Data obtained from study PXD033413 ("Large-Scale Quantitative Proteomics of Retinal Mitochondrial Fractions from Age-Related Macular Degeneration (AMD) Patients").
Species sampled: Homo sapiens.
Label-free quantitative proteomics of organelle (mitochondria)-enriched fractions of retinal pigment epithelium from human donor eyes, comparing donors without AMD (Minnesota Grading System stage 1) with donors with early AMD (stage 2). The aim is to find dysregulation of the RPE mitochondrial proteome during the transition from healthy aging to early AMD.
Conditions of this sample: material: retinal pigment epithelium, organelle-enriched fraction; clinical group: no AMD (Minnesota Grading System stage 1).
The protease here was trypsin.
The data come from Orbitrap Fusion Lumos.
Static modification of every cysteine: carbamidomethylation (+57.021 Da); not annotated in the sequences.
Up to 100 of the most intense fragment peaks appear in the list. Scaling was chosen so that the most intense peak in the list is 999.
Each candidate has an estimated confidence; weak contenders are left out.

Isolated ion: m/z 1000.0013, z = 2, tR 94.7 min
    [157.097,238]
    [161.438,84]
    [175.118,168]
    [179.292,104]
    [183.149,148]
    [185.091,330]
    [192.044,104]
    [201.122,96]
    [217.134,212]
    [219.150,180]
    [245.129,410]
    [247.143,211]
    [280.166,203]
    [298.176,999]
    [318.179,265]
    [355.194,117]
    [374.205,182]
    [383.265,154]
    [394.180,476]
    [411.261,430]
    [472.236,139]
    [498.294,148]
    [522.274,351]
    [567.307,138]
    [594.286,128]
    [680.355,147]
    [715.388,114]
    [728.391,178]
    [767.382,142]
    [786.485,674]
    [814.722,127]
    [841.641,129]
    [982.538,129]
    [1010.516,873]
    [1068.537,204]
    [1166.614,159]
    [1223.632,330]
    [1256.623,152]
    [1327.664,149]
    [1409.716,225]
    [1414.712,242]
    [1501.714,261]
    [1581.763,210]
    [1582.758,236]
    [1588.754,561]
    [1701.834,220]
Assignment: SPILSSSASTSTLSSAKPFM
Estimated probability: 99%
PTMs: none
Stretches of unproven order: S1-P2, S9-T10, S11-L13, S15-A16, P18-M20
Fragment annotation: 157.10 [a2] | 185.09 [b2] | 201.12 [internal LS] | 217.13 [internal PF-CO] | 245.13 [internal PF] | 280.17 [b3-H2O] | 298.18 [b3] | 374.21 [internal SSAK] | 383.27 [a4] | 394.18 [y3] | 411.26 [b4] | 498.29 [b5] | 522.27 [y4] | 567.31 [b6-H2O] | 680.36 [y6] | 767.38 [y7] | 1068.54 [y10] | 1256.62 [y12] | 1327.66 [y13] | 1414.71 [y14] | 1501.71 [y15] | 1588.75 [y16] | 1701.83 [y17]